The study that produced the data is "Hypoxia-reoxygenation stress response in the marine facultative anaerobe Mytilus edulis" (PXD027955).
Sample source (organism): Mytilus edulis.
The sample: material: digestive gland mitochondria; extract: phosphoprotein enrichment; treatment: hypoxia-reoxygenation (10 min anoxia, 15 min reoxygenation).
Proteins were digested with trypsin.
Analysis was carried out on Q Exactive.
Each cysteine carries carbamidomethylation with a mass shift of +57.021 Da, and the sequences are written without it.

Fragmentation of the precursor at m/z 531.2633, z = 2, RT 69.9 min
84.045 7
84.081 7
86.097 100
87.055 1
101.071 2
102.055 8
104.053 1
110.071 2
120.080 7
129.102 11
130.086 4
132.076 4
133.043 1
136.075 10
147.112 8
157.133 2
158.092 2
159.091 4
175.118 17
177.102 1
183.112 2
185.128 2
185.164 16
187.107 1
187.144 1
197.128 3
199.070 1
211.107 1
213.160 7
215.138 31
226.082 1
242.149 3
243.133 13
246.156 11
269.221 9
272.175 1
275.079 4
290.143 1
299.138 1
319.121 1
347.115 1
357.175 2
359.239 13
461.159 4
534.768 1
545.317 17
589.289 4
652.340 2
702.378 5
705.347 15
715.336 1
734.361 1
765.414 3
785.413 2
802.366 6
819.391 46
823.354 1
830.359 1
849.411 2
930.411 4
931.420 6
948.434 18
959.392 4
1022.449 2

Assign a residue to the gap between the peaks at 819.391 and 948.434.
Peak-to-peak difference 129.043; matches glutamate (E), residue mass 129.043.

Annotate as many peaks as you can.
y1	175.118
y2	246.156
y3	359.239
y4	545.317
y5	705.347
y6	819.391
y7	948.434
b2	243.133
b3	357.175
y1-NH3	158.092
y6-NH3	802.366
a2	215.138
internal LA-CO	157.133
internal LA	185.128
internal NC	275.079
internal CW-CO	319.121
internal CW	347.115
internal NCW	461.159
E-H2O immonium	84.045
L/I immonium	86.097
N immonium	87.055
E immonium	102.055
C(cam) immonium	133.043
W immonium	159.091

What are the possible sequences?
LENCWLAR (confidence 99%)

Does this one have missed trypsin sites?
None were missed.

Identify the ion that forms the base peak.
For m/z 86.097, the assignment is L/I immonium: the immonium ion of leucine or isoleucine.

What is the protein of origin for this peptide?
phosphoenolpyruvate carboxykinase (GTP) (MEDL_62346, A0A8S3VAP4), residues 105 to 112.